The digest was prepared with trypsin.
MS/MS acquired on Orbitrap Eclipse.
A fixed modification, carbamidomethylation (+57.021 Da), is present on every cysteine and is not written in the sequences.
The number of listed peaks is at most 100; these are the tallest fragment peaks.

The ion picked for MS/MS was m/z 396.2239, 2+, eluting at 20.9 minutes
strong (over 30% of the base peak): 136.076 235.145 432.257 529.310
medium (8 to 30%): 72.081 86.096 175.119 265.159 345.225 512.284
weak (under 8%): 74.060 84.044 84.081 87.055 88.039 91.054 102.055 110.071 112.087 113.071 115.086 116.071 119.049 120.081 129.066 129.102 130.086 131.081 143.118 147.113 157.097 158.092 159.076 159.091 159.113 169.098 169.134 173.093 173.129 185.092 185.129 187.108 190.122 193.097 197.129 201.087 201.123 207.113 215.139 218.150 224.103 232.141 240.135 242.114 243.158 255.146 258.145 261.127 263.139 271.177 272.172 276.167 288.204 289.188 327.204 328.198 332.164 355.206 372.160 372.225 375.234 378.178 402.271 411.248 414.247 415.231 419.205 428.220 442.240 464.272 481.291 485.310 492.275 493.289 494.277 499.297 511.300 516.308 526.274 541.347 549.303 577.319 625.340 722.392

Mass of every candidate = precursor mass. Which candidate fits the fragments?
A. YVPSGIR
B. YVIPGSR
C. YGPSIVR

Selected: A, YVPSGIR. Count of matched b and y ions: 7 for A, 4 for B and 1 for C.

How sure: confident
Marked peaks:
| m/z | ion |
|---|---|
| 72.081 | imm(V) |
| 86.096 | imm(L/I) |
| 112.087 | imm(R-NH3) |
| 136.076 | imm(Y) |
| 157.097 | internal PS-CO |
| 158.092 | y(1)-NH3 |
| 169.134 | internal VP-CO |
| 175.119 | y(1) |
| 185.092 | internal PS |
| 197.129 | internal VP |
| 224.103 | internal PSG-H2O |
| 235.145 | a(2) |
| 240.135 | internal SGI-H2O |
| 242.114 | internal PSG |
| 258.145 | internal SGI |
| 263.139 | b(2) |
| 265.159 | y(5) 2+ |
| 271.177 | y(2)-NH3 |
| 288.204 | y(2) |
| 328.198 | y(3)-NH3 |
| 345.225 | y(3) |
| 414.247 | y(4)-H2O |
| 415.231 | y(4)-NH3 |
| 432.257 | y(4) |
| 511.300 | y(5)-H2O |
| 512.284 | y(5)-NH3 |
| 529.310 | y(5) |
Likely interfering peptide: YAETPVDVHR (3+, m/z 396.20): y(3) 411.248, y(4) 526.274, y(5) 625.340, y(6) 722.392